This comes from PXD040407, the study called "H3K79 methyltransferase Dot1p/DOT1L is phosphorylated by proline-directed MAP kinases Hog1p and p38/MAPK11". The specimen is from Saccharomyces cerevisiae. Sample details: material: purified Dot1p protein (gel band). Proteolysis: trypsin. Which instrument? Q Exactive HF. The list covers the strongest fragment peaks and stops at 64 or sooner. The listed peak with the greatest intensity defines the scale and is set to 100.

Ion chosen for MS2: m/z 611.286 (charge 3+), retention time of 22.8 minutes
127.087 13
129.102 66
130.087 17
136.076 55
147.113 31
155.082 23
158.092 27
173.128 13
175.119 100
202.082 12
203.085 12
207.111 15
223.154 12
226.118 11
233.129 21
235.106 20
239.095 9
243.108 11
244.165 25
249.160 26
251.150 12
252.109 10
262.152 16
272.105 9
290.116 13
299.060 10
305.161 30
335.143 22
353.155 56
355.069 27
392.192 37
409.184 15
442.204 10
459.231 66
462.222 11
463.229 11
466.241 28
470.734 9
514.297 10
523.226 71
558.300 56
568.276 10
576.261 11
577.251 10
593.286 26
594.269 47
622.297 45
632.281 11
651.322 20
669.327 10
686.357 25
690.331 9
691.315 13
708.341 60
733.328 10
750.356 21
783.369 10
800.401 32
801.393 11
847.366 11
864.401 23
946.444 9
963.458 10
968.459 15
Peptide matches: {"SQHIGQGPYNQVNM[Oxidation]SR": "99%"}
Calculated mass: 1830.8431 Da
Matched intensity: 59%
Cleavages seen: 11 of 15
Source protein: Suppressor protein MPT5 (MPT5, P39016)
Residues: 820-835
Taxon: Saccharomyces cerevisiae
Measured neutral mass: 1830.836 Da
Residues whose order the peaks leave open: S1-H3, G5-Q6, P8-Y9
Peak assignments: 175.119 is y1 +R, 262.152 is y2 +S, 409.184 is y3 +M[Oxidation], 523.226 is y4 +N, 622.297 is y5 +V, 750.356 is y6 +Q, 864.401 is y7 +N, 353.155 is b3 +SQH, 466.241 is b4 +I, 651.322 is b6 +GQ, 708.341 is b7 +G, 968.459 is b9 +PY, 158.092 is y1-17, 459.231 is y4-64, 558.300 is y5-64, 686.357 is y6-64, 733.328 is y6-17, 800.401 is y7-64, 847.366 is y7-17, 963.458 is y8-64, 335.143 is b3-18, 690.331 is b7-18, 691.315 is b7-17, 127.087 is GP-28 internal, 155.082 is GP internal, 223.154 is HI-28 internal, 243.108 is NQ internal, 251.150 is HI internal, 136.076 is imm. Y